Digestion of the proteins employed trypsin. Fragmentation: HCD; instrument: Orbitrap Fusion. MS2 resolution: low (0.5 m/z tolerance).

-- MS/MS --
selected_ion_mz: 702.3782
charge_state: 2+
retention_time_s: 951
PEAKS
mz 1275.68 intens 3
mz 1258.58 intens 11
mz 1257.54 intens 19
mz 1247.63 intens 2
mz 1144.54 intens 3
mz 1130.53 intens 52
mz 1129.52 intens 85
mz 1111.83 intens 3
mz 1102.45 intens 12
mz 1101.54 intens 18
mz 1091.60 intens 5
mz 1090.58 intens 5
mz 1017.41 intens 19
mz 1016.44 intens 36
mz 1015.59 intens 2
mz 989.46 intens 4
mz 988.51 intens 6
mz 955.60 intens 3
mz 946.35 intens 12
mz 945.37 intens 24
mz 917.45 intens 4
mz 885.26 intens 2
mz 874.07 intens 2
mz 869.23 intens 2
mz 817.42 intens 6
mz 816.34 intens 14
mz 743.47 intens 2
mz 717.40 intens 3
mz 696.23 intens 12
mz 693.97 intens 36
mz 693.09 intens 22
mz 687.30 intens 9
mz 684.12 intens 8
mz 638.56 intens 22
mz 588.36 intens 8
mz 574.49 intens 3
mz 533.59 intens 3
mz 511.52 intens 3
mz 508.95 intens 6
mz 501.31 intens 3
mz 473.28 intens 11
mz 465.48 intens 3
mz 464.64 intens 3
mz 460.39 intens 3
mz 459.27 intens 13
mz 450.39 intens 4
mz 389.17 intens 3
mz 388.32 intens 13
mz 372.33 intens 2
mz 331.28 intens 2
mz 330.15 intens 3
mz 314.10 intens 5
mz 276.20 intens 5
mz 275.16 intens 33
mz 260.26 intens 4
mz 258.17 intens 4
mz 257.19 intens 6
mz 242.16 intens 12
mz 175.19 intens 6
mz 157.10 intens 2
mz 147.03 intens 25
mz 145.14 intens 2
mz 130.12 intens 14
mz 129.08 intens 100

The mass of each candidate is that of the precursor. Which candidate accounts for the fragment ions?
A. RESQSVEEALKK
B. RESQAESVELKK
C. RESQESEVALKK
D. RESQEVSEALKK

The answer is A. Matching the b and y ions to the spectrum gives 16 for A, 9 for B, 14 for C and 14 for D.

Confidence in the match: near certain, 99%
Assignments: a1 = 129.08; b10 = 1129.52; b10 M+1 = 1130.53; b9 = 1016.44; y2 = 275.16; y1 = 147.03; b8 = 945.37; precursor-H2O++ = 693.09; b9 M+1 = 1017.41; b11 = 1257.54; y10-NH3 or a10 = 1101.54; b7 = 816.34; y3 = 388.32; y4 = 459.27; b8 M+1 = 946.35; a4 or b8++ = 473.28; b11 M+1 = 1258.58; b6 = 687.30; y5 = 588.36; b7 M+1 = 817.42; a9 = 988.51; y2-H2O = 257.19; a8 = 917.45; y6 = 717.40; y3 M+1 = 389.17; b4 = 501.31; y4 M+1 = 460.39; y11 = 1247.63